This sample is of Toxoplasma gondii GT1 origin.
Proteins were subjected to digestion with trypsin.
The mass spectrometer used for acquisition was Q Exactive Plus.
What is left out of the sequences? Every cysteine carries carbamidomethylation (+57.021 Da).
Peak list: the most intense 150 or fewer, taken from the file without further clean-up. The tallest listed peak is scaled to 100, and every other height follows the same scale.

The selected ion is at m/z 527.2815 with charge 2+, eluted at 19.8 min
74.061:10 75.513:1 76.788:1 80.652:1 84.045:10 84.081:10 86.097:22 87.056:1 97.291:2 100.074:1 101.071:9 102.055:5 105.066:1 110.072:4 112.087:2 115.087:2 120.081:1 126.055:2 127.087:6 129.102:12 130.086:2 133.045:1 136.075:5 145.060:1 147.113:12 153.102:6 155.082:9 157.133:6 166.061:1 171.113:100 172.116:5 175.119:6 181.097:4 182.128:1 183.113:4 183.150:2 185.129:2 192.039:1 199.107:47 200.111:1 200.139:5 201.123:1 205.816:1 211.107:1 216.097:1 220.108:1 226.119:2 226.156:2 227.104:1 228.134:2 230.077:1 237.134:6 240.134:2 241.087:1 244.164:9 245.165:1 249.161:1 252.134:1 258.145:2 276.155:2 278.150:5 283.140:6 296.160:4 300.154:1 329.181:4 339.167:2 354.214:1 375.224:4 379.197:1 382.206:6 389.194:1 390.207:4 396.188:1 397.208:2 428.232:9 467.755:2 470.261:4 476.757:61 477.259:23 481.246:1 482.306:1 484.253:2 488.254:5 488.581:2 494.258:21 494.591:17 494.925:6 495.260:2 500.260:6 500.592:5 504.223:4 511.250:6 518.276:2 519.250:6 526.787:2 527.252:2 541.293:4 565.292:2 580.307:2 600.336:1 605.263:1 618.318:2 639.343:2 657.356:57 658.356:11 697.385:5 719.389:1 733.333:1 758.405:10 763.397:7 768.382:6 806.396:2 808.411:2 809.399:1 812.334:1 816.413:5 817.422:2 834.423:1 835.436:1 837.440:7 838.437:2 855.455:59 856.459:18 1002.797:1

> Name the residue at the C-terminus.
Lysine, written K.

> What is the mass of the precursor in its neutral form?
The value is 1052.548 Da, the product of (m/z − 1.00728) and 2.

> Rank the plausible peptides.
#1 TPPTPGQVEK (secure)

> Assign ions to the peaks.
74.061: a1, 84.045: E-H2O immonium, 84.081: K-NH3 immonium, 101.071: Q immonium, 102.055: E immonium, 127.087: int(PG-CO), 129.102: y1-H2O, 130.086: y1-NH3, 147.113: y1, 155.082: int(PG), 171.113: a2, 172.116: a2 isotope, 181.097: b2-H2O, 199.107: b2, 200.111: b2 isotope, 200.139: int(QV-CO), 228.134: int(QV), 258.145: y2-H2O, 276.155: y2, 278.150: b3-H2O, 283.140: int(PGQ), 296.160: b3, 329.181: y6 2+, 375.224: y3, 379.197: b4-H2O, 382.206: int(PGQV), 397.208: b4, 428.232: y8 2+, 467.755: y9-H2O 2+, 476.757: y9 2+, 477.259: y9 2+ isotope, 494.258: b5, 495.260: b5 isotope, 511.250: int(PGQVE), 518.276: parent-H2O 2+, 580.307: int(PTPGQV), 639.343: y6-H2O, 657.356: y6, 658.356: y6 isotope, 758.405: y7, 837.440: y8-H2O, 838.437: y8-H2O isotope, 855.455: y8, 856.459: y8 isotope

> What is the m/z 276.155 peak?
m/z 276.155 is y2: the last 2 residues (EK), charge 1+.

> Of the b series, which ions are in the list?
b2, b3, b4 and b5.

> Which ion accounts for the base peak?
Peak m/z 171.113 -> a2: the first 2 residues (TP), charge 1+, minus CO.